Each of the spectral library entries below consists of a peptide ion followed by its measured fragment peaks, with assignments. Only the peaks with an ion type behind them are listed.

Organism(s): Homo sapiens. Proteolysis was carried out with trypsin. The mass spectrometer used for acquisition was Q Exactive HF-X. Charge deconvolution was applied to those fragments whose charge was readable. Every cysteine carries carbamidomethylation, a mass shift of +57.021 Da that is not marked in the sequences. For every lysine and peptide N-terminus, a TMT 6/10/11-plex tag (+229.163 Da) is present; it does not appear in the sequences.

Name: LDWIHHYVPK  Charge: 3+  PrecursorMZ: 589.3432
110.0711=100.00 (Imm-H)
136.0756=6.02 (Imm-Y)
159.0915=2.96 (Imm-W)
230.1700=34.18 (cleaved tag)
247.1299=2.83 (int(HH-CO))
273.1345=13.46 (int(HY-CO))
275.1250=4.33 (int(HH))
301.1294=13.87 (int(HY))
315.2590=4.96 (a1)
343.2538=11.51 (b1)
376.2754=35.72 (y1)
400.1976=3.21 (int(HYV))
458.2808=42.60 (b2)
473.3281=96.97 (y2)
554.3859=1.66 (y3-H2O)
572.3967=16.58 (y3)
616.3655=6.98 (a3)
644.3602=38.89 (b3)
718.4338=4.44 (y4-NH3)
729.4495=8.45 (a4)
735.4603=11.22 (y4)
757.4440=37.30 (b4)
866.5079=9.36 (a5)
872.5181=6.71 (y5)
894.5029=36.52 (b5)
1003.5659=9.50 (a6)
1009.5740=1.54 (y6)
1031.5613=11.50 (b6)
1166.6295=4.07 (a7)
1194.6248=4.68 (b7)
Confidence: confident, 99%

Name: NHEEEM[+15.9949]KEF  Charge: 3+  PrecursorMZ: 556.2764
102.0549=40.71 (Imm-E)
110.0712=33.16 (Imm-H)
120.0807=11.15 (Imm-F)
166.0863=6.84 (y1)
230.1700=100.00 (cleaved tag)
241.1395=31.43 (b2++)
277.1177=7.63 (y2-H2O)
316.2171=5.97 (a1)
344.2128=44.56 (b1)
453.2770=27.16 (a2)
481.2720=61.95 (b2)
582.3198=22.10 (a3)
610.3145=70.73 (b3)
652.3858=19.31 (y3)
711.3618=12.64 (a4)
735.4246=14.69 (y4-CH4SO)
739.3570=65.01 (b4)
840.4028=7.32 (a5)
850.3859=7.18 (b5-H2O)
868.3993=37.01 (b5)
951.4375=10.68 (b6-CH4SO)
1015.4330=5.73 (b6)
Confidence: confident, 99%

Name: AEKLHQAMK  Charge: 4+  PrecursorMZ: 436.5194
101.0708=17.69 (Imm-Q)
104.0527=5.98 (Imm-M)
110.0712=79.59 (Imm-H)
230.1701=53.27 (cleaved tag)
301.2070=4.14 (b1)
376.2755=59.18 (y1)
430.2495=7.66 (b2)
561.3257=3.90 (y3-NH3)
578.3534=37.06 (y3)
688.4004=8.98 (y4-H2O)
689.3843=12.24 (y4-NH3)
706.4131=3.61 (y4)
759.5122=25.63 (a3)
787.5071=62.99 (b3)
872.5969=77.39 (a4)
900.5914=100.00 (b4)
1009.6552=64.60 (a5)
1037.6501=63.87 (b5)
1165.7083=17.65 (b6)
Confidence: confident, 99%